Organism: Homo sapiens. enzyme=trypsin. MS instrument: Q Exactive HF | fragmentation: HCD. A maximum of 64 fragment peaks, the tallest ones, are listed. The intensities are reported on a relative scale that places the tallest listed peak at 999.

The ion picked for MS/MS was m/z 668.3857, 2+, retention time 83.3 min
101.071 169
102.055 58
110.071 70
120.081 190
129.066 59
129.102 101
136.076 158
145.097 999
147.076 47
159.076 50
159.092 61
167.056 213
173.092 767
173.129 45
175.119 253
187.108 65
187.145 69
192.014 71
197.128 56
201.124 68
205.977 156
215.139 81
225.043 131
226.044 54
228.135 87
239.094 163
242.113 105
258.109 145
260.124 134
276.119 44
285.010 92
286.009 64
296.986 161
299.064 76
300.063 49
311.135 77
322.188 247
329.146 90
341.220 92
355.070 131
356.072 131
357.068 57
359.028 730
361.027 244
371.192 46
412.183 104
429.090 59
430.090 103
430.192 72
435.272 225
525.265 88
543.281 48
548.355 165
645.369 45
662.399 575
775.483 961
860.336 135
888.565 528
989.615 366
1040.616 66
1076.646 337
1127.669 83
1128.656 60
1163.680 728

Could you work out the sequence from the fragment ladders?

Given a precursor m/z of 668.3857 and a charge of 2+, the neutral mass equals 1334.757 Da.

Stepping through the y ions from the C-terminus, beginning from water plus a proton (19.018):
y1 175.119: +156.101 = R
y2 322.188: +147.069 = F
y3 435.272: +113.084 = L/I
y4 548.355: +113.083 = L/I
y5 662.399: +114.044 = N
y6 775.483: +113.084 = L/I
y7 888.565: +113.082 = L/I
y8 989.615: +101.050 = T
y9 1076.646: +87.031 = S
y10 1163.680: +87.034 = S
Step from the final y ion to the whole peptide (MH+): 172.08 = a gap (could be A + T, in either order)

With a proton (1.007) as the starting point, the b ladder from the N-terminus reads:
b2 173.092: +172.085 = a gap (could be A + T, in either order)
b3 260.124: +87.032 = S

Combined: [172.085]SSTLLNLLFR. These steps give only the mass of each gap. Mass does not tell L from I, so L stands for either.

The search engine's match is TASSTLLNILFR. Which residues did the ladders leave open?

The gap of 172.085 is TA, calculated 172.085.
Total: 1334.756 Da calculated, 1334.757 Da from the precursor.

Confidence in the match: 99%
Assignments: 120.08: imm(F); 145.10: a2; 159.08: internal AS; 173.09: b2; 175.12: y1; 187.15: internal TL-CO; 197.13: internal TL-H2O; 215.14: internal TL; 228.14: internal LN; 242.11: b3-H2O; 258.11: internal SST-H2O; 260.12: b3; 276.12: internal SST; 322.19: y2; 329.15: b4-H2O; 341.22: internal LLN; 430.19: b5-H2O; 435.27: y3; 543.28: b6-H2O; 548.36: y4; 645.37: y5-NH3; 662.40: y5; 775.48: y6; 888.57: y7; 989.62: y8; 1076.65: y9; 1163.68: y10